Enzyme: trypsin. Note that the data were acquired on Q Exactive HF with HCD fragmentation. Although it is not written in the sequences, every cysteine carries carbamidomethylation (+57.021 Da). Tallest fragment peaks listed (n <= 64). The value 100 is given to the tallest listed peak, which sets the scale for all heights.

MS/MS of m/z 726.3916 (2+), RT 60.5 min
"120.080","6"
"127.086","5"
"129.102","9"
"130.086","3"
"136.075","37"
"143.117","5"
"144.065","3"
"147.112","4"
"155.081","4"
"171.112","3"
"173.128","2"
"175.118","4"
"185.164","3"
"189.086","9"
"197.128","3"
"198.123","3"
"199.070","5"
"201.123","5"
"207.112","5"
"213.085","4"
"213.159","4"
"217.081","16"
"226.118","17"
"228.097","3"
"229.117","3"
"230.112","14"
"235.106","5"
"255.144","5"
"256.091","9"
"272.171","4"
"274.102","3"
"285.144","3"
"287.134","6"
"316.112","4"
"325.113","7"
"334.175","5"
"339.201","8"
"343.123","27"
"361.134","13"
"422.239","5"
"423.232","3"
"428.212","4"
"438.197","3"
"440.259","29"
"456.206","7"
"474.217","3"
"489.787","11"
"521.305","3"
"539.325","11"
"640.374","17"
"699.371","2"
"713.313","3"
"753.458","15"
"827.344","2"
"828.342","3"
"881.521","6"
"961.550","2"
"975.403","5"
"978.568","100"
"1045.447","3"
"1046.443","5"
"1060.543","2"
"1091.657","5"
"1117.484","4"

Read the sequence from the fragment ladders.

For the precursor at m/z 726.3916 in charge state 2+, the neutral mass is 1450.769 Da.

y fragments, read from the C-terminus, starting with one water and one proton (19.018):
y1 175.118: +156.100 = R
y2 272.171: +97.053 = P
y4 440.259: +168.088 = possibly A + P (order not shown)
y5 539.325: +99.066 = V
y6 640.374: +101.049 = T
y7 753.458: +113.084 = L/I
y8 881.521: +128.063 = Q
y9 978.568: +97.047 = P
y10 1091.657: +113.089 = L/I
MH+ exceeds the last y ion by 360.12, corresponding to a gap, left open

b series, N-terminal residue first, counted from a proton (1.007):
b2 217.081: +216.074 = possibly D + T, or E + S (order not shown)
b3 274.102: +57.021 = G
b4 361.134: +87.032 = S
b5 474.217: +113.083 = L/I

So far the sequence reads [gap 216.074]GSLPQLTV[gap 168.088]PR, with masses in place of the unread parts. Any L could be I.

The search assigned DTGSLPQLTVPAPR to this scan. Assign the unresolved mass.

216.074 = DT (calculated 216.075)
168.088 = PA (calculated 168.090)
The whole peptide comes to 1450.778 Da, against 1450.769 measured.

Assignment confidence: secure
Fragment ions: 175.118 y1 | 272.171 y2 | 440.259 y4 | 539.325 y5 | 640.374 y6 | 753.458 y7 | 881.521 y8 | 978.568 y9 | 489.787 y9²⁺ | 1091.657 y10 | 217.081 b2 | 274.102 b3 | 361.134 b4 | 474.217 b5 | 255.144 y2-NH3 | 423.232 y4-NH3 | 961.550 y9-NH3 | 199.070 b2-H2O | 256.091 b3-H2O | 343.123 b4-H2O | 456.206 b5-H2O | 189.086 a2 | 173.128 internal SL-CO | 197.128 internal VP | 198.123 internal PQ-CO | 201.123 internal SL | 226.118 internal PQ | 339.201 internal LPQ